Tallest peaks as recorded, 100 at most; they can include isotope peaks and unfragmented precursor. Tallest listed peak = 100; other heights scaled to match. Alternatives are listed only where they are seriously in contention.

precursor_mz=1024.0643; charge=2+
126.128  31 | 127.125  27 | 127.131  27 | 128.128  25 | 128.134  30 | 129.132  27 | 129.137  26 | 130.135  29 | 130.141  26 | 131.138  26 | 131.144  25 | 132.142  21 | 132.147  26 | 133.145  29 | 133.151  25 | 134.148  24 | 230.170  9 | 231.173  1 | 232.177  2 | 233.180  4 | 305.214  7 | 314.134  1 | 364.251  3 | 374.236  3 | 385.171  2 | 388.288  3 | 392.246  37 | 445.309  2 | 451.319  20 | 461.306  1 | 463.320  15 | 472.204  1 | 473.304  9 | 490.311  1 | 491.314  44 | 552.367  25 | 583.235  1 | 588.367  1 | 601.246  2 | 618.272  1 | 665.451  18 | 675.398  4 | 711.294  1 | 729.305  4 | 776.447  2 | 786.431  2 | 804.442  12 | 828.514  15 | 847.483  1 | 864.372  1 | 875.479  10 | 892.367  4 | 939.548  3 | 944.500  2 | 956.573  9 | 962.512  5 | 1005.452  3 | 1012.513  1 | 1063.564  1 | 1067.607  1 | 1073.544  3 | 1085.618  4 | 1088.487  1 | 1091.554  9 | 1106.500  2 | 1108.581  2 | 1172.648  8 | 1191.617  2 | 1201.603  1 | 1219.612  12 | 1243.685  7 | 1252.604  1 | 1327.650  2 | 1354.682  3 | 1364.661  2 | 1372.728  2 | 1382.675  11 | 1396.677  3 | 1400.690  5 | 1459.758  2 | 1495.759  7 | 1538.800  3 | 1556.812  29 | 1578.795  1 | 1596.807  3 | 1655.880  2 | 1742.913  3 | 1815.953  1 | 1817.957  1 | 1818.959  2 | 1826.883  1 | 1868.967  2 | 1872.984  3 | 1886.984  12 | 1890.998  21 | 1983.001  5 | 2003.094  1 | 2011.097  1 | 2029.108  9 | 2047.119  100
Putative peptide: [TMTpro]-SVPSEASEQYLTK[TMTpro] - 99%
Explained intensity: 88% | Bonds covered: 12 of 12 | Order not shown by the fragments: none
Assigned peaks:
parent: 2047.119
b2: 491.314
b1: 392.246
reporter: 126.128
reporter: 128.134
reporter: 130.135
reporter: 133.145
y11: 1556.812
reporter: 127.125
reporter: 127.131
reporter: 129.132
reporter: 132.147
reporter: 129.137
reporter: 131.138
reporter: 130.141
reporter: 131.144
reporter: 133.151
reporter: 128.128
y2: 552.367
reporter: 134.148
reporter: 132.142
y1: 451.319
y3: 665.451
y4: 828.514
a2: 463.320
b5: 804.442
b9: 1219.612
b10: 1382.675
b6: 875.479
b8: 1091.554
y5: 956.573
b2-H2O: 473.304
y7: 1172.648
b11: 1495.759
whole tag: 305.214
y8: 1243.685
b7: 962.512
y6: 1085.618
b4: 675.398
b12: 1596.807
y11-H2O: 1538.800
y5-NH3: 939.548
a10: 1354.682
a1: 364.251
b8-H2O: 1073.544
internal PSEA: 385.171
y12: 1655.880
a5: 776.447
y9: 1372.728
y10: 1459.758
a9: 1191.617
b5-H2O: 786.431
internal PSEASE: 601.246
b7-H2O: 944.500
b10-H2O: 1364.661
a8: 1063.564
internal PSE: 314.134
b3: 588.367
a6: 847.483
b12-H2O: 1578.795
internal PSEAS: 472.204
b9-H2O: 1201.603
y6-H2O: 1067.607

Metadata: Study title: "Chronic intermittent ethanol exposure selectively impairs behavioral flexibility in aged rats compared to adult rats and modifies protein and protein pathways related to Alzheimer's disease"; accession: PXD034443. The specimen is from Rattus norvegicus. For digestion, trypsin was used. The mass spectrometer was Q Exactive HF.